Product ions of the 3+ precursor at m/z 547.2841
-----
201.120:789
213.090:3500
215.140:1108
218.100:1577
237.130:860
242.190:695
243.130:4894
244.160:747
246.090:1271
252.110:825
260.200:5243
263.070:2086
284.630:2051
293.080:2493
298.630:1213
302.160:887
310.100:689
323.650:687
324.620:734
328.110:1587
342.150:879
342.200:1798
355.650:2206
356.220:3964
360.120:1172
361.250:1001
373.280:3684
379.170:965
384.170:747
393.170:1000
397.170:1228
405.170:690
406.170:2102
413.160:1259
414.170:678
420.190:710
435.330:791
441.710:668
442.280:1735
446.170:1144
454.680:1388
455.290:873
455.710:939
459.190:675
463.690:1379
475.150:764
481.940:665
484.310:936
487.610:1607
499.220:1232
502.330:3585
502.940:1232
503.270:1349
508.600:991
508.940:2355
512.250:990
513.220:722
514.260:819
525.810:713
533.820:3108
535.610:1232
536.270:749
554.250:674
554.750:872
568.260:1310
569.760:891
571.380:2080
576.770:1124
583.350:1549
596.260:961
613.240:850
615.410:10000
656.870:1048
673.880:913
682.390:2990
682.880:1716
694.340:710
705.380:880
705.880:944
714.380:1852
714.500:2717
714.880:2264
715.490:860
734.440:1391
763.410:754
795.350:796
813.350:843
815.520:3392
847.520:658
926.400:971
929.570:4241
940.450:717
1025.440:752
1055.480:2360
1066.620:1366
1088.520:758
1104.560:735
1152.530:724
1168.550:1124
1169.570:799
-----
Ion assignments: 260.200: y2; 373.280: y3; 502.330: y4; 615.410: y5; 815.520: y7; 929.570: y8; 1066.620: y9; 533.820: y9++; 583.350: y10++; 656.870: y11++; 714.380: y12++; 508.940: y13+++; 213.090: b2; 328.110: b3; 475.150: b4; 413.160: b7++; 463.690: b8++; 1025.440: b9; 513.220: b9++; 569.760: b10++; 484.310: y4-H2O; 705.380: y12-H2O++; 705.880: y12-NH3++; 310.100: b3-H2O; 454.680: b8-H2O++; 342.200: int VLE; 356.220: int LEL; 360.120: int PDM[+15.9949]; 384.170: int M[+15.9949]VH; 455.290: int VLEL; 459.190: int PDM[+15.9949]V; 714.880: y12++ 13C
Rank 1: DPDM[+15.9949]VHNTVLELIK
Confidence: 99%
Lower-ranked matches: nothing close
Mods: oxidation on M4
Theoretical neutral mass: 1638.8287 Da
Precursor error: +1.1 ppm
Share of listed intensity explained: 46%
Bond coverage: 12 of 13
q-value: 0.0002
Source protein: 2,4-dienoyl-CoA reductase [(3E)-enoyl-CoA-producing], mitochondrial (Decr1, Q64591)
Residues the ladder does not order: I13-K14

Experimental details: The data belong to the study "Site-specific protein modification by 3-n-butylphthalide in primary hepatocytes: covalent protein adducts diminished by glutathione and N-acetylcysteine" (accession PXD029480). The biological material was derived from Rattus norvegicus. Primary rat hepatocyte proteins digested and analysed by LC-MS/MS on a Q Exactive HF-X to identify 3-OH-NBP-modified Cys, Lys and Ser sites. Digest: trypsin. Note that the instrument was Q Exactive HF-X.